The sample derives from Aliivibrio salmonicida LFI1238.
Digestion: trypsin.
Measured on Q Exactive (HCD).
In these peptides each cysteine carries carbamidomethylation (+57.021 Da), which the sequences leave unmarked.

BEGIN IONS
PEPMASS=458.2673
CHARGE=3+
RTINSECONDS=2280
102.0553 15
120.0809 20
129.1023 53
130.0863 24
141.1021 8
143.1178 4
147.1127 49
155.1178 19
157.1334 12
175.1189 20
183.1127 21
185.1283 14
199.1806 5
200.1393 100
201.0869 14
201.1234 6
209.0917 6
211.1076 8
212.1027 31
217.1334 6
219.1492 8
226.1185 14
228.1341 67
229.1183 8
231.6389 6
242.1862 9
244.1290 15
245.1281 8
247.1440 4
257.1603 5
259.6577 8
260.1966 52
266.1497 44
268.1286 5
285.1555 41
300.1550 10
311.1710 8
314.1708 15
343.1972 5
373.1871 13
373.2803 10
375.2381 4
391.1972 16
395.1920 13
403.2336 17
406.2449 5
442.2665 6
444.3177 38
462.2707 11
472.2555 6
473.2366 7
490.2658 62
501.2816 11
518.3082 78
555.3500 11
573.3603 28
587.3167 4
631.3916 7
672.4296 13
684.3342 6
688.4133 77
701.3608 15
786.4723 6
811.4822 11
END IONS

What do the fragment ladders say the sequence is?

The precursor m/z of 458.2673 at charge 3+ translates to a neutral mass of 1371.780 Da.

y series read C-terminus first; origin at water plus a proton (19.018):
y1 147.1127: +128.0949 = K
y2 260.1966: +113.0839 = L/I
y3 373.2803: +113.0837 = L/I
y4 444.3177: +71.0374 = A
y5 573.3603: +129.0426 = E
y6 672.4296: +99.0693 = V
y7 786.4723: +114.0427 = N
From the last y ion to the intact peptide (MH+): 586.32 = an unresolved gap

The b series goes from the N-terminus, and its starting value is a proton (1.007):
b2 244.1290: +243.1217 = perhaps D + K, or R + S (order unknown)
b3 391.1972: +147.0682 = F
b4 490.2658: +99.0686 = V
b5 587.3167: +97.0509 = P
b6 701.3608: +114.0441 = N

From these steps alone: (243.1217 Da)FVPNVEALLK. Leu and Ile weigh the same, so both are written L.

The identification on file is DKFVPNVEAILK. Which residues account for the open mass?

DK accounts for the 243.1217 gap (calc. 243.122).
Total: 1371.776 Da calculated, 1371.780 Da from the precursor.

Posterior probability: 0.99
Fragment assignments: 102.0553 -> immonium E | 120.0809 -> immonium F | 129.1023 -> y1-H2O | 130.0863 -> y1-NH3 | 147.1127 -> y1 | 226.1185 -> b2-H2O | 242.1862 -> y2-H2O | 244.1290 -> b2 | 260.1966 -> y2 | 285.1555 -> b5-H2O++ | 300.1550 -> int VEA | 311.1710 -> int VPN | 314.1708 -> int EAI | 373.1871 -> b3-H2O | 373.2803 -> y3 | 375.2381 -> int KFV | 391.1972 -> b3 | 442.2665 -> y8++ | 444.3177 -> y4 | 462.2707 -> a4 | 472.2555 -> b4-H2O | 473.2366 -> b4-NH3 | 490.2658 -> b4 | 555.3500 -> y5-H2O | 573.3603 -> y5 | 587.3167 -> b5 | 672.4296 -> y6 | 684.3342 -> b6-NH3 | 701.3608 -> b6 | 786.4723 -> y7